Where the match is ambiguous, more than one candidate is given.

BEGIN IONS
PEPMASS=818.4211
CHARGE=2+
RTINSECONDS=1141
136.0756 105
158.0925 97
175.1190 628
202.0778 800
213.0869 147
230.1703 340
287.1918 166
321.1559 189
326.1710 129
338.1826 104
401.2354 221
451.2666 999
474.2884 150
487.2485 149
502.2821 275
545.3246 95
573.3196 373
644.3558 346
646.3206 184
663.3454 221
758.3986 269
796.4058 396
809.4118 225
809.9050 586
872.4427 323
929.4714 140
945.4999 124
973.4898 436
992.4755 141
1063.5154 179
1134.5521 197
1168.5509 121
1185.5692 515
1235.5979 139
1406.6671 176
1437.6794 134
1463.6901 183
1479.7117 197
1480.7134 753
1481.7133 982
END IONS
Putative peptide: [+229.1629]-GNTAANNTPDLYR
Reliability: 0.99
Mods: a TMT 6/10/11-plex tag on the N-terminus | Elemental formula: C66[13C]4H111N20[15N]O24 | Calculated monoisotopic mass: 1634.8215 Da | Error: +3.7 ppm | Matched intensity: 67% | Backbone bonds with an ion: 11 of 12 | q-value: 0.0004 | Protein: Copper-binding protein MbnP-like domain-containing protein (EU348_12590, A0A411DNM6) | Position in protein: 193-205 | Neutral mass: 1634.828 Da | Peptide ends: one end was not made by the enzyme
Peak labels:
imm(Y): 136.0756
y1-NH3: 158.0925
y1: 175.1190
PD internal: 213.0869
tag ion: 230.1703
b1: 287.1918
y2-NH3: 321.1559
PDL internal: 326.1710
y2: 338.1826
b2: 401.2354
y3: 451.2666
a3: 474.2884
b3: 502.2821
a4: 545.3246
b4: 573.3196
b5: 644.3558
y5-NH3: 646.3206
y5: 663.3454
b6: 758.3986
prec-H2O^2: 809.4118
prec-NH3^2: 809.9050
b7: 872.4427
a8: 945.4999
b8: 973.4898
y8: 992.4755
y9: 1063.5154
y10: 1134.5521
b10-NH3: 1168.5509
b10: 1185.5692
y11: 1235.5979

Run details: The sample analysed here came from Chryseobacterium sp. P567. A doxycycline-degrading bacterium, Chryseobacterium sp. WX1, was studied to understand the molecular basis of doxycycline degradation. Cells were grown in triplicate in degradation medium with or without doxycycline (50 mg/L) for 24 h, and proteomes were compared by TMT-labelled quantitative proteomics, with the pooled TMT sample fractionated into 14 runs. Recorded for this sample: strain: WX1; material: cells; time: 24 h; medium: doxycycline degradation medium. The peptides result from digestion with trypsin. Which instrument and fragmentation? Orbitrap Exploris 480 and HCD.